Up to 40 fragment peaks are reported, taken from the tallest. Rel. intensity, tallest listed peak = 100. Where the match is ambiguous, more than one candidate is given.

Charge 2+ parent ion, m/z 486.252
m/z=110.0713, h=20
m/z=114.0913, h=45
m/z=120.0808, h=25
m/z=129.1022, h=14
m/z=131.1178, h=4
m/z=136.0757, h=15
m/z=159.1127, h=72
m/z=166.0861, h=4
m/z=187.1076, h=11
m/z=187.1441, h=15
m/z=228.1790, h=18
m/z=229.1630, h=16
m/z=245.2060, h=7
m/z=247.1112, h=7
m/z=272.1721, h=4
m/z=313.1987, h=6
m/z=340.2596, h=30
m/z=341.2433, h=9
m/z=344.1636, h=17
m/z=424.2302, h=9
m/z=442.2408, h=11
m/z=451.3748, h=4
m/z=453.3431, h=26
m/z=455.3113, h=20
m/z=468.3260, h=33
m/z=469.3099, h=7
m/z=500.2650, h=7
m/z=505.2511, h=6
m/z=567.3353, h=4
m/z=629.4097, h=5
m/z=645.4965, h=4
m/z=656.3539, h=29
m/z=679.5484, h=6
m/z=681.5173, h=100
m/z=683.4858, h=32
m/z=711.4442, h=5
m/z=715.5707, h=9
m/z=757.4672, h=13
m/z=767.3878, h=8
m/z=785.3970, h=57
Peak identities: 247.1112 is y2 | 344.1636 is y3 | 500.2650 is y4 | 656.3539 is y6 | 785.3970 is y7 | 187.1076 is b2 | 767.3878 is y7-H2O | 159.1127 is a2 | 313.1987 is GVR internal | 442.2408 is EGVR internal
Sequences that fit:
- SVEGVRPPM (prob. 0.99)
Modified residues: none
Bond coverage: 5 of 8
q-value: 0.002
From protein: Napsin-A (NAPSA, O96009)
Organism: Homo sapiens
Measured neutral mass: 970.489 Da
Residues the ladder does not order: S1-V2, G4-V5, P8-M9

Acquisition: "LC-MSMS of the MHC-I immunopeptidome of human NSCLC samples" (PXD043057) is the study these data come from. Organism of origin: Homo sapiens. Sample details: material: lung tumor tissue; clinical group: non-small cell lung carcinoma; extract: MHC class I immunoprecipitation (W6/32), eluted peptides. These are peptides measured without any protease digest. The measurements were made on orbitrap.